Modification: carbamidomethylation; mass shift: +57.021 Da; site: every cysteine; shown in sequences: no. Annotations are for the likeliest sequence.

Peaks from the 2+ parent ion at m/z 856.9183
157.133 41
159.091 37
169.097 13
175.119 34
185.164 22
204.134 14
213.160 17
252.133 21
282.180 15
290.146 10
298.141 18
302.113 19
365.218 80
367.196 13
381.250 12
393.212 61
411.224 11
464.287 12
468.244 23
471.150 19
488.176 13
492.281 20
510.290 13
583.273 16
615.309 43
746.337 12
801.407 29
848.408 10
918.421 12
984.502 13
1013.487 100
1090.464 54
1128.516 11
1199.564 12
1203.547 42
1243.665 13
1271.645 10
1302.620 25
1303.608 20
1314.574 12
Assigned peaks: y2 +GK = 204.134, y3 +Y = 367.196, y4 +T = 468.244, y5 +D = 583.273, y6 +Y = 746.337, y8 +TA = 918.421, y10 +GD = 1090.464, y11 +L = 1203.547, y12 +V = 1302.620, b3 +EPA = 298.141, b4 +I = 411.224, b5 +V = 510.290, b4-H2O = 393.212, b5-H2O = 492.281, precursor-NH3(2+) = 848.408, internal PAI = 282.180, internal PAIV = 381.250
ID: EPAIVLGDTAYDTYGK - 99%
Mods: none
Elemental formula: C77H117N17O27
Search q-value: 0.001
Organism: Ruegeria pomeroyi
Precursor neutral mass: 1711.822 Da
Stretches of unproven order: E1-A3, G7-D8, T9-A10, G15-K16

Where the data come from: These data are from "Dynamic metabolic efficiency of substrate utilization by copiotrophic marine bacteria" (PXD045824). The study's record names Alteromonas macleodii and Ruegeria pomeroyi DSS-3. Sample conditions: strain: DSS-3; material: cells; medium: acetate. Protein cleavage by trypsin. The experiment used Orbitrap Fusion as its mass spectrometer.